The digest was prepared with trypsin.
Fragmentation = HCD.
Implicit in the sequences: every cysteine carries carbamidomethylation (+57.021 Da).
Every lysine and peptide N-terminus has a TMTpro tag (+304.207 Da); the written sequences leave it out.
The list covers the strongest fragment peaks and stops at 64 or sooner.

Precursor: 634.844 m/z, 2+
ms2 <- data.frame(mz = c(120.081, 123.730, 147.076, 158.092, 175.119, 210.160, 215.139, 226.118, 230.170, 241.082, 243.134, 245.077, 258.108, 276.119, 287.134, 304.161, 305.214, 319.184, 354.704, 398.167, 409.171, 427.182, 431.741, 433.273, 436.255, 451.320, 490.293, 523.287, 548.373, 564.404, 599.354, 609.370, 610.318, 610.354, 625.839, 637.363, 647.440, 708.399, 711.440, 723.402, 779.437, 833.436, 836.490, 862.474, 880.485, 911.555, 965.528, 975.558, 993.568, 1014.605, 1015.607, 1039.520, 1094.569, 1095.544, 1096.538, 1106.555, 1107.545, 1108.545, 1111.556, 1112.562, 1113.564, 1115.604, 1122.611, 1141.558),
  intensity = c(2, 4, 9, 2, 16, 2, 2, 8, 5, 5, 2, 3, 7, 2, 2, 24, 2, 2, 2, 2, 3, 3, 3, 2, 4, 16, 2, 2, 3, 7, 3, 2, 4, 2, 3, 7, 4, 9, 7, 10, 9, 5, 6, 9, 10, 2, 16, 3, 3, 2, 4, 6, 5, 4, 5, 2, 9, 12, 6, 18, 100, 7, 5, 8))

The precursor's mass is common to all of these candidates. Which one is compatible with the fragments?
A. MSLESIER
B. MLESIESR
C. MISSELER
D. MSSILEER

D. Matched b and y ions stand at 7 for A, 4 for B, 7 for C and 10 for D.

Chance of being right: 99%
Marked peaks:
* 304.161 = y2
* 175.119 = y1
* 965.528 = b6
* 723.402 = b4
* 836.490 = b5
* 1094.569 = b7
* 833.436 = y7
* 436.255 = b1
* 610.318 = b3
* 625.839 = parent-H2O^2+
* 305.214 = tag ion
* 158.092 = y1-NH3
* 523.287 = b2
* 287.134 = y2-NH3